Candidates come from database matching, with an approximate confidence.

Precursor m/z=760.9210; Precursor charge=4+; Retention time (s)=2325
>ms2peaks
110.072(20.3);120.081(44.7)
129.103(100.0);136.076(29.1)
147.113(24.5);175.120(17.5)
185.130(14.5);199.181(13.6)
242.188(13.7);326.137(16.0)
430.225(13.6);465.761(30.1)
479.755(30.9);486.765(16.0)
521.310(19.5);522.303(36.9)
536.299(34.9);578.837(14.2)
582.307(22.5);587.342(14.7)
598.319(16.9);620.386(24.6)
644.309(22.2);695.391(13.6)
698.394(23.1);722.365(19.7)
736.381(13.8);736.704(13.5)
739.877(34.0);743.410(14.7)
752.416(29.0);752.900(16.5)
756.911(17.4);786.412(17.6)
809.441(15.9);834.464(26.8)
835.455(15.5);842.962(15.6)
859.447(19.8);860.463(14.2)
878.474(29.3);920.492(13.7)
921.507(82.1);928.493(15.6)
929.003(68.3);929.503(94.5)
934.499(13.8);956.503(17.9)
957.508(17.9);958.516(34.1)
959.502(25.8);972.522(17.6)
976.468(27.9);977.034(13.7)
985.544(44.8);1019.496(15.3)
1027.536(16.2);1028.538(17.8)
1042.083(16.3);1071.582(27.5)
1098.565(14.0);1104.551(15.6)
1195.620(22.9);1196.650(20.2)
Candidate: KINKDMEVLLTAIKHDNGVSDVVNFIK - high
Modified residues: none | Formula: C135H226N36O41S | Mass error: +4.0 ppm | Matched intensity: 54% | Backbone bonds with an ion: 14 of 26 | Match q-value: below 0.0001 | Source protein: ATP/GTP-binding site motif A (P-loop):HypB/UreG, nucleotide-binding:Hydrogenase accessory protein HypB (MMP1520, Q6LX33) | Protein positions: 188-214 | Species: Methanococcus maripaludis | Measured neutral mass: 3039.655 Da | Stretches of unproven order: K1-I2, N3-E7, H15-V19, D21-V22, N24-I26
Fragment ions:
110.07 immonium H
120.08 immonium F
129.10 y1-H2O
147.11 y1
185.13 int AI
242.19 b2
430.23 b7^2
479.76 b8^2
521.31 y4
536.30 b9^2
620.39 y5
722.37 y13^2
786.41 y14^2
834.46 y7
842.96 y15^2
859.45 b7
878.47 y16^2
920.49 y17-NH3^2
921.51 y8
929.00 y17^2
929.50 y17^2 13C
958.52 b8
977.03 y18-NH3^2
985.54 y18^2
1042.08 y19^2
1071.58 b9

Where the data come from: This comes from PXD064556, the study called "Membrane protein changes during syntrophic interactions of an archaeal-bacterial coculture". The study's record names Nitratidesulfovibrio vulgaris str. Hildenborough and Methanococcus maripaludis S2. Protease: trypsin. The peptide ions were fragmented by HCD; the mass spectrometer was Orbitrap Exploris 480.